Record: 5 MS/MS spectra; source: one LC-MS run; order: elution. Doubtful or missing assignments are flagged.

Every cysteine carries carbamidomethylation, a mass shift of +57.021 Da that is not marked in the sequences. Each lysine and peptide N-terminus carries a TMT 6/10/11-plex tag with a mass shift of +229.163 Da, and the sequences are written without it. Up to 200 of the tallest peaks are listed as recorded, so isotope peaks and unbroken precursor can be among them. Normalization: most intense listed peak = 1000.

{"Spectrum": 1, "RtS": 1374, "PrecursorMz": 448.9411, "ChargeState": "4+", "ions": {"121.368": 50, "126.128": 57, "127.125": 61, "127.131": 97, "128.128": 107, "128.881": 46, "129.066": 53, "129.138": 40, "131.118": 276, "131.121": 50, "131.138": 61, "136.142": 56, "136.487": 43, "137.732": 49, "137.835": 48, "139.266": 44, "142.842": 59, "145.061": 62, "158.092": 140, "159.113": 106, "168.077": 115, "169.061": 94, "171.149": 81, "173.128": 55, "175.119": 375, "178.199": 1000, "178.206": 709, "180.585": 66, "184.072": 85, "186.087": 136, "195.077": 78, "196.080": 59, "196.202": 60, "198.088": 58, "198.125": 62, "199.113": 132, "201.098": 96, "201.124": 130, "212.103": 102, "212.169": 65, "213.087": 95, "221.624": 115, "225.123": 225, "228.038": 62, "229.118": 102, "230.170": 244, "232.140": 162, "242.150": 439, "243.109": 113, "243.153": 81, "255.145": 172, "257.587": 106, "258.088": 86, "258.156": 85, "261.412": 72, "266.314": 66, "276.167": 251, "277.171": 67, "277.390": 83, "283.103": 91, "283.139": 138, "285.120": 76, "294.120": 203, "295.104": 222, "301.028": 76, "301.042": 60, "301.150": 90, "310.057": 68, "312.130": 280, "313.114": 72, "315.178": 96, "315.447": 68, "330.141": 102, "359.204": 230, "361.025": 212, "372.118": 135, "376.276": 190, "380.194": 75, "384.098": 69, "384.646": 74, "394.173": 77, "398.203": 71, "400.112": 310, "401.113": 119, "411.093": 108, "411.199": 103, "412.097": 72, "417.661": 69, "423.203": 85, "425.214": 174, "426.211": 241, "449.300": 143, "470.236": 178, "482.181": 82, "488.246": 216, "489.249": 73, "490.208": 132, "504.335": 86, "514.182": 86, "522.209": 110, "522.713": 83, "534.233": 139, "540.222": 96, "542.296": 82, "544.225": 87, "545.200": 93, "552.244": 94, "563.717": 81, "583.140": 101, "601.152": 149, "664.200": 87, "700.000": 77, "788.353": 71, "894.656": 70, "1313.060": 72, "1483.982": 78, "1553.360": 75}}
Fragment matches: none made
Likeliest peptide: no reliable match

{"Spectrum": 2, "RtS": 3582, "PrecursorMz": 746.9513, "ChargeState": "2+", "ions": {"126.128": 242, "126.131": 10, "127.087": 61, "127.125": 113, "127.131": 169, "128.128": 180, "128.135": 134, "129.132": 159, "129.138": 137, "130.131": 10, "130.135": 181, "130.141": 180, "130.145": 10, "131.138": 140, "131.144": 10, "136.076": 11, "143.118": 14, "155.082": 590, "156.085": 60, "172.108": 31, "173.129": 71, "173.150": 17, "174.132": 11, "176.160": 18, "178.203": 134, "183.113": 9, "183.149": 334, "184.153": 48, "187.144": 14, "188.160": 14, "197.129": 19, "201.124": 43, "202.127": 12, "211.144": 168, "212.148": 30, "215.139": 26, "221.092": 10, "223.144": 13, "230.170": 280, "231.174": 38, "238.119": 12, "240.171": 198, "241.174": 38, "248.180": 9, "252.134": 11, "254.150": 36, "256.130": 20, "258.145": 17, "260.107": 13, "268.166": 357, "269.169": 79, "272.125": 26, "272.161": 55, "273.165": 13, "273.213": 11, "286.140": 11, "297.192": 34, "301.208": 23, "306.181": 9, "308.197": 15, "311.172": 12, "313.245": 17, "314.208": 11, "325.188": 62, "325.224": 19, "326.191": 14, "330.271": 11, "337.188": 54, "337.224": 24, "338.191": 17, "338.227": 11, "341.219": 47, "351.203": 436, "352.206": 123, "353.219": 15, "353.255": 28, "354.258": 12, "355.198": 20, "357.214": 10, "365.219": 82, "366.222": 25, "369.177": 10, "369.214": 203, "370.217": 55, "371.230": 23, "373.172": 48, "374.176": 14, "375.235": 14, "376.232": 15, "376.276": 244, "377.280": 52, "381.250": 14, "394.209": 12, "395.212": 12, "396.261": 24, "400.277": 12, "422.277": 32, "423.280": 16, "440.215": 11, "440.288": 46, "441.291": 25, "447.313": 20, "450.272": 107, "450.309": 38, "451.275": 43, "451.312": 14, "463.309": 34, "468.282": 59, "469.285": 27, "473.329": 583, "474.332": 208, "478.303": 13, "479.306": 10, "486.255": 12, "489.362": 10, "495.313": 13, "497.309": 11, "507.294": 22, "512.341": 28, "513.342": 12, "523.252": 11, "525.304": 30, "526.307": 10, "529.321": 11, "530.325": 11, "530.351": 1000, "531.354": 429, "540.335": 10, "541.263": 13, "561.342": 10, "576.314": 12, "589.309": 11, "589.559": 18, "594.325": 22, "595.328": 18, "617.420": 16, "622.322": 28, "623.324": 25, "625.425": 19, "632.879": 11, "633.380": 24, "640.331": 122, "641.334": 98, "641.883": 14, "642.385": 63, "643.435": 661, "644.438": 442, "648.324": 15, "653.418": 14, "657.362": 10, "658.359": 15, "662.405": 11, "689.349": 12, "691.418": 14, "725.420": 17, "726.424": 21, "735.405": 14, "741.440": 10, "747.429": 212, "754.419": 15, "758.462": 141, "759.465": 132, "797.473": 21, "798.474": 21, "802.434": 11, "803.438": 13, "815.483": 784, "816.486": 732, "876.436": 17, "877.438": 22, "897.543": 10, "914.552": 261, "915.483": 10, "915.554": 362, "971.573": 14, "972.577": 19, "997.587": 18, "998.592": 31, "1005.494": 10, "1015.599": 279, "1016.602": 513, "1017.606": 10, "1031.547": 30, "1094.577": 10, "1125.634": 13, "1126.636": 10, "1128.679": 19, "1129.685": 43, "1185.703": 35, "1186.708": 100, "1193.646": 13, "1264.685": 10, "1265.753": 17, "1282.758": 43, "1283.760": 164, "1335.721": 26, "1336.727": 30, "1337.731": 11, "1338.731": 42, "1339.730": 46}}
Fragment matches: none made
Likeliest peptide: no peptide assigned

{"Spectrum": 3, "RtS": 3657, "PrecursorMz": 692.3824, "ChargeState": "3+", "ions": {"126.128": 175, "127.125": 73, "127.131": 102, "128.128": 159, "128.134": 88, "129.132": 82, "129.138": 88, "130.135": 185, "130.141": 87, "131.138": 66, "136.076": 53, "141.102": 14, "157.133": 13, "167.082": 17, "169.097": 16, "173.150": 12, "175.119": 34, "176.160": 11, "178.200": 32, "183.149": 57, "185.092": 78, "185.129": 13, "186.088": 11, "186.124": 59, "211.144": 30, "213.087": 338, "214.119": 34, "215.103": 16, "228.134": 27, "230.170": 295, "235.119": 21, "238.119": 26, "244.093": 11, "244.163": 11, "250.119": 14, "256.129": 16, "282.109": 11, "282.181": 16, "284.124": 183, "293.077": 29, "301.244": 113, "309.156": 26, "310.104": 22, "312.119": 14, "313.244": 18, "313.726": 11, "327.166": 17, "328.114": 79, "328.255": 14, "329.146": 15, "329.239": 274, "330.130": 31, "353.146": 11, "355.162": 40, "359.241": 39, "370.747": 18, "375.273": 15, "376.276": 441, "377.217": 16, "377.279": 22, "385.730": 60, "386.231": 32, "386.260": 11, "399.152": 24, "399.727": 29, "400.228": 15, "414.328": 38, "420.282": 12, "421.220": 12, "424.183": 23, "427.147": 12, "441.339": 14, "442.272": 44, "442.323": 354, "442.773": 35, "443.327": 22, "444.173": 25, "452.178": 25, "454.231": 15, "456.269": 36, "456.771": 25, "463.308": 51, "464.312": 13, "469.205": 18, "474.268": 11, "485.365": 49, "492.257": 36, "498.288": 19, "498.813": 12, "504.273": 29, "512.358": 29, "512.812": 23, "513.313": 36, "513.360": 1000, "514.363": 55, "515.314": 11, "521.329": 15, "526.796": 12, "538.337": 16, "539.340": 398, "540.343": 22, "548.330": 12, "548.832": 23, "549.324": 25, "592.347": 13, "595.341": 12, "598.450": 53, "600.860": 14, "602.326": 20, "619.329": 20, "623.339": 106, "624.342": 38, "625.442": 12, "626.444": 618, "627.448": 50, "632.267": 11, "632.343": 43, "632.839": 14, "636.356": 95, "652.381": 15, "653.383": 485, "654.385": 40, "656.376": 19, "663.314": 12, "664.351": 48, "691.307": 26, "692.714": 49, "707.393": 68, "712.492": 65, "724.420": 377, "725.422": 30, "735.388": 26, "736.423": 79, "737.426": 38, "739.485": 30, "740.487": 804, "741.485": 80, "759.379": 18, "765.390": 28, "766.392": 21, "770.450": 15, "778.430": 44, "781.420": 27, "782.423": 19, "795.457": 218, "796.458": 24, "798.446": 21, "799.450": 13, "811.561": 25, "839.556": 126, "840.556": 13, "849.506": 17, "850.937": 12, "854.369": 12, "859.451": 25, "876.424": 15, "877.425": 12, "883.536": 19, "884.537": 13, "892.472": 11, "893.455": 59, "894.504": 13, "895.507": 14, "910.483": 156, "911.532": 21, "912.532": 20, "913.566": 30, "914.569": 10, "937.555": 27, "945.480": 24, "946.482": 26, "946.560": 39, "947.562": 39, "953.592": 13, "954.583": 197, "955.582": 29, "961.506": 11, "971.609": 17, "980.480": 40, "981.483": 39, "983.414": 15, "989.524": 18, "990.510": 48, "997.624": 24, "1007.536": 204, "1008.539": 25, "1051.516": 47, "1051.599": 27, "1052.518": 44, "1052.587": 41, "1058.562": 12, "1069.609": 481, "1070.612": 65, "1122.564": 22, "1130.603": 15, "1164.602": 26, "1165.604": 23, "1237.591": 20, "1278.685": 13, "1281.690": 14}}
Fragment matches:
175.119  y1
359.241  y3
474.268  y4
602.326  y5
765.390  y6
893.455  y7
980.480  y8
1051.516  y9
1164.602  y10
515.314  b2
798.446  b4
399.727  b4++
911.532  b5
456.269  b5++
512.812  b6++
548.330  b7++
876.424  y7-NH3
498.288  b2-NH3
595.341  b3-NH3
781.420  b4-NH3
894.504  b5-NH3
770.450  a4
883.536  a5
136.076  imm. Y
230.170  whole tag
126.128  reporter ion
127.125  reporter ion
127.131  reporter ion
128.128  reporter ion
128.134  reporter ion
129.132  reporter ion
129.138  reporter ion
130.135  reporter ion
130.141  reporter ion
131.138  reporter ion
400.228  b4++ isotope
456.771  b5++ isotope
766.392  y6 isotope
782.423  b4-NH3 isotope
799.450  b4 isotope
877.425  y7-NH3 isotope
884.537  a5 isotope
895.507  b5-NH3 isotope
912.532  b5 isotope
981.483  y8 isotope
1052.518  y9 isotope
1165.604  y10 isotope
Likeliest peptide: REPWLLASQYQDAIR
Estimated probability: 70%
Apparently also in the isolation window: VIAINVDDPDAANYK, charge 3, m/z 692.72; its peaks: y1 376.276, b2 442.323, b3 513.360, y2 539.340, b4 626.444, y3 653.383, y4 724.420, b5 740.487, y5 795.457, b6 839.556, y6 910.483, b7 954.583, y7 1007.536, b8 1069.609, y8 1122.564, y9 1237.591, b10 1281.690

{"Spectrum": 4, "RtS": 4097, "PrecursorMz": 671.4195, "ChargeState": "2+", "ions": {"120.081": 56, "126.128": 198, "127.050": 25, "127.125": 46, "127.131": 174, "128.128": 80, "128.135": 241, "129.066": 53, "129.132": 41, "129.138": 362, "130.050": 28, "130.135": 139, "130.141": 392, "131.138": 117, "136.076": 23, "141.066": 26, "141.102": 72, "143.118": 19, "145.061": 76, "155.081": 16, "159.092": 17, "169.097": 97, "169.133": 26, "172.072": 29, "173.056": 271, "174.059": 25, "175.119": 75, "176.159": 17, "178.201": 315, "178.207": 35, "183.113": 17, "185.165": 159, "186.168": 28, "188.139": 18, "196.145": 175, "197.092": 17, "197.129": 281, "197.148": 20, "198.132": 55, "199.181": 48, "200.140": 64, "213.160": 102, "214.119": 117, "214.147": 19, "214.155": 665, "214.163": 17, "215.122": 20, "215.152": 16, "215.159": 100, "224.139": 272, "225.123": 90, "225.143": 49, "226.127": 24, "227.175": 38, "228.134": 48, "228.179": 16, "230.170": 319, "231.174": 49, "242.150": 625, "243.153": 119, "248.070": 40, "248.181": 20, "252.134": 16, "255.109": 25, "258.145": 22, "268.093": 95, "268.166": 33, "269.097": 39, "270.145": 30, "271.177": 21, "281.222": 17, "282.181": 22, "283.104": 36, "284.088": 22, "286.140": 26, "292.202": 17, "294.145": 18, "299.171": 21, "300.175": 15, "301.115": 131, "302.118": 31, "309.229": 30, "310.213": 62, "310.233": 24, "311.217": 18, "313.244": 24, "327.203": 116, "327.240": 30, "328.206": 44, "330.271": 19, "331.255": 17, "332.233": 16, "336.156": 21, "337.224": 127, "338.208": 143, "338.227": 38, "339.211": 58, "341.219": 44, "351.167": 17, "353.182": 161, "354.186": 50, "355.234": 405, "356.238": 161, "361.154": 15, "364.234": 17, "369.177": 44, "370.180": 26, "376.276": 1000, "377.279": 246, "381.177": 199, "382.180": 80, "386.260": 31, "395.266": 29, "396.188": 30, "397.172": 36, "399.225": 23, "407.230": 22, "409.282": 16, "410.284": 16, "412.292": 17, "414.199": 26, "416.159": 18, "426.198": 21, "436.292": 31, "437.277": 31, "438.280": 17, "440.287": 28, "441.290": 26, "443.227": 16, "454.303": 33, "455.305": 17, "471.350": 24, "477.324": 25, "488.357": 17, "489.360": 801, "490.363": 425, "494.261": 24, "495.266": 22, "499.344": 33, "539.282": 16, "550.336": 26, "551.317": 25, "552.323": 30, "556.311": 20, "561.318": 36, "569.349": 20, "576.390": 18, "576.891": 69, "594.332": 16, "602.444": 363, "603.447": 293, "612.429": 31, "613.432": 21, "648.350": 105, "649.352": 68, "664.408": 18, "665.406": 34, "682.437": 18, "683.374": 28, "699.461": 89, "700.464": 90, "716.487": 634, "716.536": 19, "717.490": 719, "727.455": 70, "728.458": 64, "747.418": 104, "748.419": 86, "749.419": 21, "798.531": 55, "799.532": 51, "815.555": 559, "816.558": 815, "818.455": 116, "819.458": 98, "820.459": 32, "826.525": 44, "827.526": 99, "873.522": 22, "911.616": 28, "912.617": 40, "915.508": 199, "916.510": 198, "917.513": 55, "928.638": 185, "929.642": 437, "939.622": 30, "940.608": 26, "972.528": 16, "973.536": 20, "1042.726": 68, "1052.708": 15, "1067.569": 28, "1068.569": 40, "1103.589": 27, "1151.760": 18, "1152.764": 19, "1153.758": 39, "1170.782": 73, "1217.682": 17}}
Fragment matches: none made
Likeliest peptide: no confident match

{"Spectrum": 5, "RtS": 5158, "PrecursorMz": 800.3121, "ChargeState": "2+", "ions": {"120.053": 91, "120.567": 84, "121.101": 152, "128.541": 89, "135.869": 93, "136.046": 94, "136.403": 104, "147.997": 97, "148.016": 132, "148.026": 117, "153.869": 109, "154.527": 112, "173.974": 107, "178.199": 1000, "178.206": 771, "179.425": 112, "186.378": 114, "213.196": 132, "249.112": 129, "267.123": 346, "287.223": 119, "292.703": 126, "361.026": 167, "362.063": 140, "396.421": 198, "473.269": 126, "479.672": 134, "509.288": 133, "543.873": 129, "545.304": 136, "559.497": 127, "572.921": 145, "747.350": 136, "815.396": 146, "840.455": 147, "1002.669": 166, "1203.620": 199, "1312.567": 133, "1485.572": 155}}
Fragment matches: none made
Likeliest peptide: none found

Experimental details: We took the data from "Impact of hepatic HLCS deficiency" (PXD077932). Biological source: Mus musculus. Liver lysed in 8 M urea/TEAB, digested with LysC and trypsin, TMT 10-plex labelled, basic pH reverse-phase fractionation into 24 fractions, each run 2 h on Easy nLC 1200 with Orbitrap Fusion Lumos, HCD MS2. Experimental condition: run type: fraction series; material: liver; genotype: Hlcs floxed; time: 24 h fasted; tmt mix: eGFP-injected control and iCre-injected Hlcs liver knockout; fraction: 5. The peptides result from digestion with trypsin. Acquisition details: instrument Orbitrap Fusion Lumos, fragmentation HCD.